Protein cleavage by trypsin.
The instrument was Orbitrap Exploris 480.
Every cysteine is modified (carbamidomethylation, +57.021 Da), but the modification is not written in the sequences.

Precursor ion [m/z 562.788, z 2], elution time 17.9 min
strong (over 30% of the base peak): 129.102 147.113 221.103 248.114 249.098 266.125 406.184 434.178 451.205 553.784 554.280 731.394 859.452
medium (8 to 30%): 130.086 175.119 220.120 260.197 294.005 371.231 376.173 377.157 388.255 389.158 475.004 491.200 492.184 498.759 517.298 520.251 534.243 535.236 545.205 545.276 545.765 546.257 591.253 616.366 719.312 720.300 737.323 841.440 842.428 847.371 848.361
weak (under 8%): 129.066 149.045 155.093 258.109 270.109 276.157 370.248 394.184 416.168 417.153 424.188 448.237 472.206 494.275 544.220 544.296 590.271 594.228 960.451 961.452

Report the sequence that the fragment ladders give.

Precursor record: m/z 562.788 | charge 2+ | neutral mass 1123.561 Da.

y ladder from the C-terminus, baseline water + proton = 19.018:
y1 147.113: +128.095 = K
y2 260.197: +113.084 = L/I
y3 388.255: +128.058 = Q
y4 517.298: +129.043 = E
y5 616.366: +99.068 = V
y6 731.394: +115.028 = D
y7 859.452: +128.058 = Q
From the end of the y ladder to the whole peptide (MH+): 265.12 = a gap that may be H + Q (this step gives no order)

Take a proton (1.007) as the start and read the b series from the N-terminus:
b2 266.125: +265.118 = a gap that may be H + Q (this step gives no order)
b3 394.184: +128.059 = Q
b 737.323: +343.139 = unidentified residues
From the last b ion to the whole peptide (MH+, less water): 369.24 = unidentified residues

Result: [gap 265.118]QDVEQLK, incomplete where a mass is shown. Any L could be I.

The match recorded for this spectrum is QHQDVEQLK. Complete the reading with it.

265.118 = QH (calculated 265.117)
Whole peptide: calculated 1123.562 Da, measured 1123.561.

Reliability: 0.99
What each peak is: precursor-NH3++ at 554.280, b2-NH3 at 249.098, precursor-H2O++ at 553.784, b2 at 266.125, y1 at 147.113, y1-H2O at 129.102, y7 at 859.452, b2-H2O at 248.114, y6 at 731.394, b4-NH3 at 492.184, y7-NH3 at 842.428, y1-NH3 at 130.086, b3-NH3 at 377.157, b7-H2O at 847.371, y2 at 260.197, y8++ at 498.759, b7-NH3 at 848.361, b6-NH3 at 720.300, b5-NH3 at 591.253, b6-H2O at 719.312, y5 at 616.366, y4 at 517.298, b4-H2O at 491.200, b6 at 737.323, y3 at 388.255, b3-H2O at 376.173, y7-H2O at 841.440, y3-NH3 at 371.231, b7-H2O++ at 424.188, b5-H2O at 590.271, int(EQ) at 258.109, b8-H2O iso1 at 961.452, b3 at 394.184, b8-H2O at 960.451, int(QDVE) at 472.206, y3-H2O at 370.248